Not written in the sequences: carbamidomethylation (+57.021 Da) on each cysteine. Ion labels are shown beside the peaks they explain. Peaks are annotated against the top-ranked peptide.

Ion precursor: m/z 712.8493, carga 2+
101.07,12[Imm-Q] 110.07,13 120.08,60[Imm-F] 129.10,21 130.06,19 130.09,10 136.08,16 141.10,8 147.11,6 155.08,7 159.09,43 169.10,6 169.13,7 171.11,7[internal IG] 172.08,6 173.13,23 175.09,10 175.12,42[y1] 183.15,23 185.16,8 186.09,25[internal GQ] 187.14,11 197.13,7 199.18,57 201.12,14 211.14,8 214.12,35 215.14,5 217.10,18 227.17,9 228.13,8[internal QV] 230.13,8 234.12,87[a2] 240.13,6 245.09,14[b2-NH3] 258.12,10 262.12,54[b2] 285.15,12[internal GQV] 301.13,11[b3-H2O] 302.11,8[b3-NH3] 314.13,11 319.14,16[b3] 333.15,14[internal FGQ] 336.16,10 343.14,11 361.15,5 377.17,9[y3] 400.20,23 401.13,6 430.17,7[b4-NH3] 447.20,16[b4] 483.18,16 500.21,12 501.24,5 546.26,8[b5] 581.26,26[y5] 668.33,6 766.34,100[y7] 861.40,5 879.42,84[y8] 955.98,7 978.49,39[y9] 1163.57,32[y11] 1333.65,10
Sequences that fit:
#1 NFGQVIGQGFSDR, 99%
Modified residues: none | Calculated monoisotopic mass: 1423.6844 Da | Precursor mass error: -0.3 ppm

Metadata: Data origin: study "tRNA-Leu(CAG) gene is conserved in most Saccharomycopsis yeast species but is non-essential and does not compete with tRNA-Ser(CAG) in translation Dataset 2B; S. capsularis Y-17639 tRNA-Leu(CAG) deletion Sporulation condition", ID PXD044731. Sample: Saccharomycopsis capsularis. Sample conditions: strain: NRRL Y-17639; genotype: tRNA-Leu(CAG) deletion; material: cells; treatment: sporulation condition; medium: YM agar; time: 24 days at 25 °C. Proteolysis was carried out with trypsin. For these measurements the instrument was Q Exactive. The peak lists were processed by MaxQuant, which moves fragments of known charge to their 1+ m/z.